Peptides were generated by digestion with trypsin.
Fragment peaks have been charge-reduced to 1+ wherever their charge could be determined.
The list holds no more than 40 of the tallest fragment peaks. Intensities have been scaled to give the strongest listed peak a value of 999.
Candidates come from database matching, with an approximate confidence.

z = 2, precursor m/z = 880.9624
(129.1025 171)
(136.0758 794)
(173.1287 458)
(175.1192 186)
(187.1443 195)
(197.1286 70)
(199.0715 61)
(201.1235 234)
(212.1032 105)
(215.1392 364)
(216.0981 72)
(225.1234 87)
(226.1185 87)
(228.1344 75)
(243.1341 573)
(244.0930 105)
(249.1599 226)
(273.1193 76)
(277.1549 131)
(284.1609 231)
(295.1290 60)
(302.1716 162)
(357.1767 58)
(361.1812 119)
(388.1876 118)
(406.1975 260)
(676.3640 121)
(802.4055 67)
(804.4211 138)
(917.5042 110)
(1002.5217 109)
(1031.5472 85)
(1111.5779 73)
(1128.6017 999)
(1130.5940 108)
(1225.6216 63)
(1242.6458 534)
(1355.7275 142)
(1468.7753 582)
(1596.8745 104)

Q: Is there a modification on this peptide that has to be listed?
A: No modifications to list.

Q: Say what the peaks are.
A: y1 +R = 175.12 | y3 +GE = 361.18 | y6 +TTL = 676.36 | y7 +Q = 804.42 | y8 +L = 917.50 | y9 +N = 1031.55 | y10 +P = 1128.60 | y11 +N = 1242.65 | y12 +I = 1355.73 | b2 +EL = 243.13 | b3 +Y = 406.20 | y10-NH3 = 1111.58 | y11-NH3 = 1225.62 | b2-H2O = 225.12 | b3-H2O = 388.19 | a2 = 215.14 | internal-NP = 212.10 | internal-IN = 228.13 | internal-LY-CO = 249.16 | internal-LY = 277.15 | imm Y = 136.08

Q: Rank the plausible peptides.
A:
1. ELYINPNLQTTLGER - 0.99

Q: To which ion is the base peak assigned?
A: m/z 1128.6017 represents y10, namely the last 10 residues (PNLQTTLGER), charge 1+.

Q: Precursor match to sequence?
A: Referenced to the computed m/z of 880.9625, the error is -0.1 ppm.

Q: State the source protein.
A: Brefeldin A-inhibited guanine nucleotide-exchange protein 1 isoform X1 (LOC118272918, A0A2H1V359, Spodoptera frugiperda), residues 568 to 582 (not unique: other genes encoding it, 2).